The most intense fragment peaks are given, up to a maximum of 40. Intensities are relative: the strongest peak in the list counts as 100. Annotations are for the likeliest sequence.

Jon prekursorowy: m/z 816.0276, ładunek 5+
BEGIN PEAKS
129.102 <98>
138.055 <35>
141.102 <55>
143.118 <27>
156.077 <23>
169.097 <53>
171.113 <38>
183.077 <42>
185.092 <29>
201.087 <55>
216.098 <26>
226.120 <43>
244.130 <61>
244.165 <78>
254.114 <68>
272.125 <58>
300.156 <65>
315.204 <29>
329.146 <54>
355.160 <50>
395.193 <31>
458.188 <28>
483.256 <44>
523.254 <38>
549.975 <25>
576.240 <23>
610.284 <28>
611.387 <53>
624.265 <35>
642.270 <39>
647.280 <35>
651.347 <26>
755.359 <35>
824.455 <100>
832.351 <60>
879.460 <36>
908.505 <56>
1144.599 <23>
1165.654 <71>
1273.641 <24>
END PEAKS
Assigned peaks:
- y2 +PK, 244.165
- y3 +A, 315.204
- y6 +PAK, 611.387
- y11, 1165.654
- y16^2, 824.455
- y16^3, 549.975
- y18^2 +PA, 908.505
- b2 +[Acetyl]-AS, 201.087
- b3 +A, 272.125
- b4 +G, 329.146
- b5 +E, 458.188
- y1-H2O, 129.102
- b2-H2O, 183.077
- b3-H2O, 254.114
- b7-H2O, 642.270
- b8-H2O, 755.359
- a3, 244.130
- internal-AP-CO, 141.102
- internal-AP, 169.097
- internal-SP, 185.092
- internal-QS, 216.098
- internal-PAG, 226.120
- internal-PAGE, 355.160
- internal-PPAE, 395.193
- internal-PAGEK, 483.256
- internal-PPAEQ, 523.254
- internal-PPAEQS, 610.284
Matches:
1. [Acetyl]-ASAGETTLPERPKEAAPPAEQSPAPAGEKPAEEKPAKAPK, probability 90%
Modified residues: acetylation on the N-terminus | Mass error: +3.8 ppm | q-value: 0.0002

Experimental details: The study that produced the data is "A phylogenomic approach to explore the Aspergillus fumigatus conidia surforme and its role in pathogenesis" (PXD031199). Trypsin shaving of the conidial surface of four Aspergillus species (A. fumigatus, A. fischeri, A. oerlinghausenensis, A. lentulus) in resting and swollen (4 h germinated) conidia. The aim is to find surface proteins unique to A. fumigatus. Three biological replicates per species. The sample: material: conidial surface peptides (trypsin shaving); medium: potato dextrose agar. Proteins were cut into peptides with trypsin. Data acquired on Q Exactive HF.